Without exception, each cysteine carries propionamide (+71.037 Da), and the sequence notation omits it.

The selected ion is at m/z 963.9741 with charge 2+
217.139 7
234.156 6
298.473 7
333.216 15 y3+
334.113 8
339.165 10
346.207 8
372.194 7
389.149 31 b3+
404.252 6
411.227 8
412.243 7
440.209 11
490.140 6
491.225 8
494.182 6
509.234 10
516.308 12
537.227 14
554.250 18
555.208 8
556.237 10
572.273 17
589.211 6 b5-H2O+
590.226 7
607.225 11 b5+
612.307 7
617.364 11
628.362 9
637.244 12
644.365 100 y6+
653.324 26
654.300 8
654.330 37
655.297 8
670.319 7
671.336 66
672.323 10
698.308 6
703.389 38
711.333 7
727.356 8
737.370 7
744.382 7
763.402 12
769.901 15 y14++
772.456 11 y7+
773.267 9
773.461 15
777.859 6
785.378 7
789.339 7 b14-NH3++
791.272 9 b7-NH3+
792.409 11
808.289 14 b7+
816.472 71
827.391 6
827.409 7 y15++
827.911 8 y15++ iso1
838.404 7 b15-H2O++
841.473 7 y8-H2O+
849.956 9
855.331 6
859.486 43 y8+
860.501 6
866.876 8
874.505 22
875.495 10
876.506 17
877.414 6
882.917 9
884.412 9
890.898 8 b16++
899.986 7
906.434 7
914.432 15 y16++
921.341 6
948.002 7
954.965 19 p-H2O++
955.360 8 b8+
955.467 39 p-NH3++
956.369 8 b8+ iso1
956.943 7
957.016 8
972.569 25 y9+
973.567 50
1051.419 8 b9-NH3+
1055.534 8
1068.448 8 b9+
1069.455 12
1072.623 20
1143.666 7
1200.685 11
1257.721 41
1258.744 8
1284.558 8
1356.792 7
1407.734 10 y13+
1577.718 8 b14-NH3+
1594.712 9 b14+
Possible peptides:
  VCDMSSNFLSKPVDVSK: confident, 99%
Mods: only the fixed ones
Monoisotopic mass: 1925.9227 Da
Mass error: +5.7 ppm
Matched intensity: 33%
Species: Homo sapiens
Specificity: one end was not made by the enzyme
Residues whose order the peaks leave open: S6-N7, P12-D14, V15-S16

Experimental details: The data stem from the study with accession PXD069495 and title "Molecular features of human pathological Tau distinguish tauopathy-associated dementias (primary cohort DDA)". In terms of species, the sample is from Homo sapiens. Recorded for this sample: material: cerebral cortex; clinical group: chronic traumatic encephalopathy; extract: sarkosyl-insoluble fraction. Peptides were generated by digestion with trypsin. Measured on timsTOF Pro.